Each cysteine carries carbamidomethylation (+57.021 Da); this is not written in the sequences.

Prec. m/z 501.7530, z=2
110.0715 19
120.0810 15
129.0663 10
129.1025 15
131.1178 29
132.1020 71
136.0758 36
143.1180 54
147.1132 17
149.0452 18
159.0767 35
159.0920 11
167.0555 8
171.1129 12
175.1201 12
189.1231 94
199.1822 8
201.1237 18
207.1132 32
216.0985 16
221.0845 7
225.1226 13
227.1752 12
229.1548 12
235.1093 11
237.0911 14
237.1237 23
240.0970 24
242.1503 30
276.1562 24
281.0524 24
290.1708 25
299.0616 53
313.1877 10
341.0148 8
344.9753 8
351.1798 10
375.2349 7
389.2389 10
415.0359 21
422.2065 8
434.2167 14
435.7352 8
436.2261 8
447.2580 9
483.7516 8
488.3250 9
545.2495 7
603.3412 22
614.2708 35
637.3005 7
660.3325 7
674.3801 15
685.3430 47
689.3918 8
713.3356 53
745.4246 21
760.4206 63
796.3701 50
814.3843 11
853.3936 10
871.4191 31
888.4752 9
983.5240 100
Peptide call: AYQHGGVTGL (confidence 0.99)
Theoretical neutral mass: 1001.4930 Da
Explained intensity: 37%
Cleavages seen: 5 of 9
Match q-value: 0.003
Observed mass: 1001.491 Da
Termini: one end was not made by the enzyme
Fragment assignments:
* 132.1020 = y1
* 189.1231 = y2
* 290.1708 = y3
* 389.2389 = y4
* 235.1093 = b2
* 614.2708 = b6
* 713.3356 = b7
* 814.3843 = b8
* 171.1129 = y2-H2O
* 796.3701 = b8-H2O
* 853.3936 = b9-H2O
* 207.1132 = a2
* 685.3430 = a7
* 351.1798 = internal-HGGV
* 110.0715 = Imm-H
* 136.0758 = Imm-Y

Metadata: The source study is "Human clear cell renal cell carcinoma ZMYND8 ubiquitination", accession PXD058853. Sample from Homo sapiens. Conditions of this sample: strain: HEK293T; material: cell lysate immunoprecipitate; genotype: overexpression of tagged ZMYND8, ubiquitin and SPOP. Digestion: trypsin. Spectra from LTQ Orbitrap Elite. Fragment m/z values are singly charged equivalents where a charge could be assigned, and as recorded otherwise.